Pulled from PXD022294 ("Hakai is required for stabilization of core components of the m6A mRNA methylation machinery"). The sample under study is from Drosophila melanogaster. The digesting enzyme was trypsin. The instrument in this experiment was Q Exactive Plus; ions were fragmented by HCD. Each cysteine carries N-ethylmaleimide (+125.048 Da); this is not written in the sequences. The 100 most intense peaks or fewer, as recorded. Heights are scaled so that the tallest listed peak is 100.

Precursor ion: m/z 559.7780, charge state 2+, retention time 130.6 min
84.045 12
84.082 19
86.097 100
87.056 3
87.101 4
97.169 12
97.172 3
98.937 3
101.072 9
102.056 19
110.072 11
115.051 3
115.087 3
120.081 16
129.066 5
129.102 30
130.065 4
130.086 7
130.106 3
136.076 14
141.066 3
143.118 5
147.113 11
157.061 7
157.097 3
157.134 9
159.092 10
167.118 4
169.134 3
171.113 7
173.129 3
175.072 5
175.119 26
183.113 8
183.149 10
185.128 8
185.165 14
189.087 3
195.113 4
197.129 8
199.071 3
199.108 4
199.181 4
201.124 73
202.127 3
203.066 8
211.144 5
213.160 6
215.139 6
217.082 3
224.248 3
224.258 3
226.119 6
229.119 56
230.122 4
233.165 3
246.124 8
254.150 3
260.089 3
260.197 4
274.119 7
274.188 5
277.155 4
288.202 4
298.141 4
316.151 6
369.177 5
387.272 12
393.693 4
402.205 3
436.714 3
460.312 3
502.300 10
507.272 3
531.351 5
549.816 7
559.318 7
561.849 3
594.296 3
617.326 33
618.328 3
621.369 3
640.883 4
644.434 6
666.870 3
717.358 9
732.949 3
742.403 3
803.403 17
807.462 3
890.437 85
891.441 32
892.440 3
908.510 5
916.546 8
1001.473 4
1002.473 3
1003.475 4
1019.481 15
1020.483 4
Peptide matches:
1. VESWDDLVR 99%
Modified residues: none | Formula: C49H75N13O17 | Calculated mass: 1117.5404 Da | Error: +0.9 ppm | Intensity explained: 61% | Backbone bonds with an ion: 8 of 8 | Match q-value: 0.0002 | Protein: Clathrin heavy chain (Chc, P29742) | Position in protein: 1148-1156 | Measured neutral mass: 1117.541 Da | Residues the ladder does not order: none
Peak labels: 86.097 -> Imm-L/I, 890.437 -> y7, 201.124 -> a2, 229.119 -> b2, 617.326 -> y5, 891.441 -> y7 iso1, 175.119 -> y1, 102.056 -> Imm-E, 803.403 -> y6, 1019.481 -> y8, 185.165 -> LV-CO internal, 84.045 -> Imm-E-H2O, 387.272 -> y3, 502.300 -> y4, 159.092 -> Imm-W, 246.124 -> SW-CO internal, 274.119 -> SW internal, 213.160 -> LV internal, 316.151 -> b3, 274.188 -> y2, 87.101 -> Imm-L/I iso1, 393.693 -> y6-NH3^2+, 1001.473 -> y8-H2O, 1020.483 -> y8 iso1, 230.122 -> b2 iso1, 298.141 -> b3-H2O, 1003.475 -> y8-H2O iso2, 217.082 -> ES internal, 618.328 -> y5 iso1, 202.127 -> a2 iso1, 402.205 -> y6^2+, 1002.473 -> y8-H2O iso1, 892.440 -> y7 iso2, 199.071 -> ES-H2O internal, 436.714 -> y7-H2O^2+, 189.087 -> ES-CO internal